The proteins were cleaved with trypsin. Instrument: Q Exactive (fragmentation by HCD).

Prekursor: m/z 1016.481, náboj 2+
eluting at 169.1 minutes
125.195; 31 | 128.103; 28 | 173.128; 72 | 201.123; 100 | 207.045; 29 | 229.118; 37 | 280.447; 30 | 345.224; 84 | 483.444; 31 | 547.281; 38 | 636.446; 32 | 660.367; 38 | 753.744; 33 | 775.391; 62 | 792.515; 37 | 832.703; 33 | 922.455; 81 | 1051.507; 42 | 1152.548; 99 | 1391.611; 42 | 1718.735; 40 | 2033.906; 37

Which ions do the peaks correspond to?
* 345.224 = y3 +GLR
* 547.281 = y5 +SD
* 660.367 = y6 +I
* 775.391 = y7 +D
* 922.455 = y8 +F
* 1051.507 = y9 +E
* 1152.548 = y10 +T
* 1718.735 = y15
* 201.123 = b2 +SL
* 173.128 = a2
* 229.118 = int(LD)

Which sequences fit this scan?
SLLDSSNYTEFDISDGLR [99%]

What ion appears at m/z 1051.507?
m/z 1051.507 is assigned as y9, that is, the last 9 residues (EFDISDGLR), charge 1+.

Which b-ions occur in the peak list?
b2.

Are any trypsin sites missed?
No.